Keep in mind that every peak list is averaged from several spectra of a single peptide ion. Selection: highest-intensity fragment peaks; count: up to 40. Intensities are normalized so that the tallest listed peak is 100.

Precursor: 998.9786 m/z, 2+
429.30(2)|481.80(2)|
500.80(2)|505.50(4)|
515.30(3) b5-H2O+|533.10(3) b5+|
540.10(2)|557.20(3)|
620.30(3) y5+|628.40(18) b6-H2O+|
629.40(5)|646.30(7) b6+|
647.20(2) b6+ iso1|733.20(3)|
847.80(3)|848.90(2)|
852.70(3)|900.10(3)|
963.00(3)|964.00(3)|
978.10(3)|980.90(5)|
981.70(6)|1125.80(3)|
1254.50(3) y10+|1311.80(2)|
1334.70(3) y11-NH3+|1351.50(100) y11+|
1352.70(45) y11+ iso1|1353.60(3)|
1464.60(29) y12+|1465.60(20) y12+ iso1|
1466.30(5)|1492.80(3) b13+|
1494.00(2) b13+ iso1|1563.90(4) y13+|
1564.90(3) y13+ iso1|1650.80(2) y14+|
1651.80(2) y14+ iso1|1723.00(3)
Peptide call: FQASVLPEDYNLDEQTK - almost certain
Modified residues: none
Intensity explained: 79%
Backbone bonds with an ion: 7 of 16
Protein's organism: Schizosaccharomyces pombe
Residues the ladder does not order: F1-A3, E8-L12, E14-K17

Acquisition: Taxon: Schizosaccharomyces pombe. The method of fragmentation was CID. Fragment masses are of low resolution, good to about 0.5 m/z.